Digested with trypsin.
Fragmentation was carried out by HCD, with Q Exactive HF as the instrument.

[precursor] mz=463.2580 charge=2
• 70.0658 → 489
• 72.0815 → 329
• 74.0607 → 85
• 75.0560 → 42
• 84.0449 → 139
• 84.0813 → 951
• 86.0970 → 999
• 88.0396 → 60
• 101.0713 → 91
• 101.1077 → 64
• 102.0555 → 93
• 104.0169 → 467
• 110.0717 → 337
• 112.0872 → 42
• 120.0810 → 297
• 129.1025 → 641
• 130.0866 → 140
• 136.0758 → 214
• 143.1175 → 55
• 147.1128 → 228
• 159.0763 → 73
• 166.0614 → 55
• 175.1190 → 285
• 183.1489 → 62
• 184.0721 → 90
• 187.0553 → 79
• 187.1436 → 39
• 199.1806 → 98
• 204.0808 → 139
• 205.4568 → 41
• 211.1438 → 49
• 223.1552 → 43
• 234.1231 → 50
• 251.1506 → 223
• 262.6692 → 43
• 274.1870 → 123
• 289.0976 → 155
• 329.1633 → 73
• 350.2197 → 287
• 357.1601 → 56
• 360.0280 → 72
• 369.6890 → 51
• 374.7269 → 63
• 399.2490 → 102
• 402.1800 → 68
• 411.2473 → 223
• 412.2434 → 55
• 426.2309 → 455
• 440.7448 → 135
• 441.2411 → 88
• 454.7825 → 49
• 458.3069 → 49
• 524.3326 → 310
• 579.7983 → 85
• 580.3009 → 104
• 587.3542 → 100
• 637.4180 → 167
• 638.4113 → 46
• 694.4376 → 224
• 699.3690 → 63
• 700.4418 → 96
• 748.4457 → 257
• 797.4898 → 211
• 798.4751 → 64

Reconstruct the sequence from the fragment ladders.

Precursor m/z = 463.2580, charge = 2+, neutral mass = 924.501 Da.

y ions: C-terminus first, starting mass water plus a proton (19.018):
y1 175.1190: +156.1012 = R
y2 274.1870: +99.0680 = V
y3 411.2473: +137.0603 = H
y4 524.3326: +113.0853 = L/I
y5 637.4180: +113.0854 = L/I
y6 694.4376: +57.0196 = G
MH+ minus the last y ion: 231.07 = tentatively C(+71.04) + G, order unknown

Beginning at a proton (1.007), read the b ions from the N-terminus:
b2 289.0976: +288.0903 = tentatively C(+71.04) + N, order unknown
b3 402.1800: +113.0824 = L/I

What the steps support is [231.07 Da]GLLHVR; they leave the rest open. L is written for L/I.

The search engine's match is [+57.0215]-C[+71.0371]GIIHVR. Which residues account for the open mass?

[+57.0215]-C[+71.0371] weighs 231.068, for the gap of 231.07.
Calculated mass 924.496 Da; observed 924.501 Da.

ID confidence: fairly high, 90%
Peak annotations:
175.1190	y1
274.1870	y2
411.2473	y3
524.3326	y4
262.6692	y4^2
637.4180	y5
694.4376	y6
289.0976	b2
402.1800	b3
204.0808	a1
350.2197	internal IHV
72.0815	V immonium
86.0970	L/I immonium
110.0717	H immonium
112.0872	R-NH3 immonium